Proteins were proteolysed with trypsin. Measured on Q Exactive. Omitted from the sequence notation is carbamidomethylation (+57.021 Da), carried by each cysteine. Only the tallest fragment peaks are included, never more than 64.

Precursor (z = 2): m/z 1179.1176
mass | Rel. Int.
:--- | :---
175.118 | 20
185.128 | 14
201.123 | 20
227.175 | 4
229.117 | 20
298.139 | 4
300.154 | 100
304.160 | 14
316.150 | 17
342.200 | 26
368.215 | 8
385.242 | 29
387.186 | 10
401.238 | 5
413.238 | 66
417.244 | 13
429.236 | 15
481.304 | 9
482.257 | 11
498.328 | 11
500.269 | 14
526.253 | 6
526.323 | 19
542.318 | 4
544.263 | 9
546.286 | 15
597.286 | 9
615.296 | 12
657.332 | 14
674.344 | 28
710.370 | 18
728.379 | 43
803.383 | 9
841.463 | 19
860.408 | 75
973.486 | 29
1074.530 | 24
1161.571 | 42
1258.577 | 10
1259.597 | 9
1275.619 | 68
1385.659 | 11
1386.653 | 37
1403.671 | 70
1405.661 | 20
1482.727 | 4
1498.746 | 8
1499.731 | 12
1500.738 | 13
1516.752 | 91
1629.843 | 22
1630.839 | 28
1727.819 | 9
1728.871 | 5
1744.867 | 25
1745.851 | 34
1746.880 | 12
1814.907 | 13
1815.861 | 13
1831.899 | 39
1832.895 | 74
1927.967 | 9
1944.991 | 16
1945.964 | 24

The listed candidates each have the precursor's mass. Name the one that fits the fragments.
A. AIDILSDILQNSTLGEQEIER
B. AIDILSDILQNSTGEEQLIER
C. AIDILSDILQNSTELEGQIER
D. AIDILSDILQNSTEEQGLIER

Option A. b and y ions with a match: 23 for A, 19 for B, 19 for C and 19 for D.

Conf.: 99%
Ions assigned:
  300.154 b3
  1516.752 y13
  860.408 y7
  1832.895 y16 isotope
  1403.671 y12
  1275.619 y11
  413.238 b4
  728.379 b7
  1161.571 y10
  1831.899 y16
  1386.653 y12-NH3
  973.486 y8
  385.242 a4
  1630.839 y14 isotope
  674.344 y5
  342.200 int IDI
  1744.867 y15
  1074.530 y9
  1629.843 y14
  201.123 int LS
  175.118 y1
  229.117 int ID
  526.323 b5
  841.463 b8
  710.370 b7-H2O
  316.150 int LSD
  1944.991 y17
  546.286 y4
  429.236 int DILS
  185.128 b2
  304.160 y2
  417.244 y3
  1500.738 y13-NH3 isotope
  1499.731 y13-NH3
  1385.659 y12-H2O
  498.328 a5
  1258.577 y11-NH3
  803.383 y6
  1927.967 y17-NH3
  1498.746 y13-H2O
  298.139 int LSD-H2O
  227.175 int IL